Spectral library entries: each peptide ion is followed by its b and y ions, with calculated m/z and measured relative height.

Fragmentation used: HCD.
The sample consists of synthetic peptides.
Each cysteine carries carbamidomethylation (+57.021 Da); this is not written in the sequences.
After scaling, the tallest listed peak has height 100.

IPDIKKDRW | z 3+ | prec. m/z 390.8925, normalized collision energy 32
205.097 3 y1
302.664 2 y4^2
326.171 18 b3
361.198 31 y2
366.711 27 y5^2
423.253 43 y6^2
476.225 31 y3
480.767 40 y7^2
529.293 96 y8^2
604.320 100 y4
732.415 74 y5
845.499 36 y6
960.526 38 y7

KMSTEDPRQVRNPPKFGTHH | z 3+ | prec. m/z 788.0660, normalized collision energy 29
156.077 50 y1
692.292 54 b6
721.862 8 b12^2
787.427 12 y13^2
835.953 100 y14^2
1052.028 8 y18^2
1104.061 29 b19^2
1117.548 4 y19^2

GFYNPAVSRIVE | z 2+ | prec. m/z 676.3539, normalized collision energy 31
148.060 16 y1
205.097 8 b2
247.129 5 y2
368.160 12 b3
435.756 25 y8^2
482.203 5 b4
492.777 2 y9^2
496.751 3 b9^2
516.314 3 y4
553.293 2 b10^2
603.346 20 y5
702.414 14 y6
749.362 1 b7
773.452 12 y7
870.504 100 y8
984.547 21 y9
992.495 3 b9
1105.579 3 b10
1147.611 5 y10

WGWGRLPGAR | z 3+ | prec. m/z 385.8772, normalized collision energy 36
175.119 54 y1
200.619 14 y4^2
244.108 15 b2
246.156 3 y2
303.178 21 y3
335.211 2 y6^2
363.722 58 y7^2
400.230 100 y4
456.762 13 y8^2
485.272 60 y9^2
513.314 29 y5

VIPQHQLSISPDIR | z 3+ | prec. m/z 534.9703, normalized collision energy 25
213.160 16 b2
250.645 2 y4^2
288.203 14 y2
294.161 2 y5^2
500.283 7 y4
583.320 8 y10^2
587.315 8 y5
695.875 100 y12^2
700.399 4 y6
787.431 6 y7
900.515 2 y8
1028.573 1 y9
1165.632 1 y10

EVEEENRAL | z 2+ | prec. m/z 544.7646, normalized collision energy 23
132.102 18 y1
203.139 13 y2
229.118 33 b2
358.161 8 b3
359.240 14 y3
366.188 4 y6^2
430.709 24 y7^2
443.699 4 b7^2
473.283 43 y4
479.217 9 b8^2
480.243 3 y8^2
487.203 2 b4
602.326 61 y5
616.246 3 b5
731.368 61 y6
860.411 100 y7
886.390 4 b7
957.427 5 b8
959.479 2 y8

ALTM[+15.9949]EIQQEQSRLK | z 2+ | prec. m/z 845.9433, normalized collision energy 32
147.113 8 y1
185.128 21 b2
286.176 17 b3
416.298 16 y3
503.330 17 y4
562.254 24 b5
629.841 6 y10^2
631.389 25 y5
675.338 17 b6
703.359 8 y11^2
753.883 30 y12^2
760.431 32 y6
888.490 51 y7
1016.548 100 y8
1129.632 36 y9
1258.675 32 y10
1405.710 8 y11

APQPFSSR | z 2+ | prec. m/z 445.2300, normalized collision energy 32
169.097 7 b2
175.119 37 y1
262.151 3 y2
297.156 7 b3
349.183 7 y3
409.711 5 y7^2
496.251 8 y4
593.304 100 y5
721.363 15 y6
818.416 3 y7

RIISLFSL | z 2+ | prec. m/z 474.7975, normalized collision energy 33
132.102 52 y1
219.134 66 y2
270.192 3 b2
366.202 2 y3
383.277 7 b3
409.250 2 b7^2
470.309 20 b4
583.393 100 b5
730.461 84 b6
817.493 30 b7

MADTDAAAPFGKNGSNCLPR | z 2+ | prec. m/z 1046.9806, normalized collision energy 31
175.119 5 y1
203.085 10 b2
272.172 21 y2
318.112 15 b3
385.256 3 y3
419.159 6 b4
534.186 11 b5
545.286 3 y4
551.775 5 y10^2
605.224 17 b6
625.309 3 y11^2
673.835 23 y12^2
676.261 18 b7
709.354 11 y13^2
744.872 2 y14^2
746.361 4 y6
747.298 8 b8
780.391 5 y15^2
803.383 14 y7
888.428 2 y17^2
917.426 27 y8
1045.521 8 y9
1102.542 18 y10
1249.611 7 y11
1346.663 100 y12
1417.700 25 y13
1488.738 7 y14
1559.775 3 y15